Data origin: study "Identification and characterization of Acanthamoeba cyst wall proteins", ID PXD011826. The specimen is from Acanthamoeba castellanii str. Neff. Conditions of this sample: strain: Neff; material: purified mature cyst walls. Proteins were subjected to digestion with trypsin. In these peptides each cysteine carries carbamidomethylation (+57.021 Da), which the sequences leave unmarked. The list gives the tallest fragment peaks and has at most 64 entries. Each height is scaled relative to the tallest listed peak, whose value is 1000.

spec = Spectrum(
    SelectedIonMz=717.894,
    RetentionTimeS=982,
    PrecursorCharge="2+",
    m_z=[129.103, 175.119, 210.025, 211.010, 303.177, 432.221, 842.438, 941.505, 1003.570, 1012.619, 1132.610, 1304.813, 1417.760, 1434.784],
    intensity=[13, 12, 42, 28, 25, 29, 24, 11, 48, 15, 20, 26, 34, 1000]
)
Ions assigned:
* 175.12 = y1 +R
* 303.18 = y2 +Q
* 432.22 = y3 +E
* 842.44 = y7
* 941.51 = y8 +V
* 1003.57 = b9
* 1132.61 = b10 +E
* 1434.78 = parent
Candidate sequences:
  SLHRVPVVDEQR (prob. 90%)
Elemental formula: C61H103N21O19; Monoisotopic mass: 1433.7739 Da; Intensity explained: 88%; Cleavages seen: 5 of 11; Observed mass: 1433.773 Da; Order not shown by the fragments: S1-R4, P6-D9